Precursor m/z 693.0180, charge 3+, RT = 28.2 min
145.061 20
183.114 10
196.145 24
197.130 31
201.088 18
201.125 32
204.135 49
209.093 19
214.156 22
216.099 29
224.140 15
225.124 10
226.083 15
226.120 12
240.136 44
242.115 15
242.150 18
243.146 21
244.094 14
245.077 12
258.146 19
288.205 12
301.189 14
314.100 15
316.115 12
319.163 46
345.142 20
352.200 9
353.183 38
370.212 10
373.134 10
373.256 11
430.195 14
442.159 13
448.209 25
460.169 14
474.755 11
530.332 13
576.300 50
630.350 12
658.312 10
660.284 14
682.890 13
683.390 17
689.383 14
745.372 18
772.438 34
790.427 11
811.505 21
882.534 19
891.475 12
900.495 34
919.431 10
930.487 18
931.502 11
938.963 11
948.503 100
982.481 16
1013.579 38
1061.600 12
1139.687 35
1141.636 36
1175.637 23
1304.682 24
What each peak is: 948.503 -> y9, 576.300 -> y5, 204.135 -> y2, 319.163 -> y3, 240.136 -> b3-H2O, 201.125 -> b2, 216.099 -> internal-SGA, 448.209 -> y4, 1304.682 -> y12, 1175.637 -> y11, 345.142 -> internal-SGAE, 145.061 -> internal-SG, 258.146 -> b3, 201.088 -> internal-AE, 930.487 -> y9-H2O, 982.481 -> y19++, 226.083 -> internal-EN-H2O, 244.094 -> internal-EN, 689.383 -> y6, 430.195 -> y4-H2O, 660.284 -> b7, 316.115 -> internal-AED, 245.077 -> internal-ED, 891.475 -> y8, 1061.600 -> y10, 790.427 -> y7, 938.963 -> y18++, 474.755 -> y9++, 183.114 -> b2-H2O
Proposed peptide: ISGAEDSIENIGTTIKEN[Deamidated]GK
Probability: 99%
Calculated mass: 2076.0223 Da
Matched intensity: 51%
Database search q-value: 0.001
Precursor neutral mass: 2076.032 Da
Order not fixed by the main ion series: A4-S7, G19-K20

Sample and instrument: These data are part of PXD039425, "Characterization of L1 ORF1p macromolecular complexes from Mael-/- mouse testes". The sample was obtained from Mus musculus. Protease for the digest: trypsin. Measured on Q Exactive (HCD).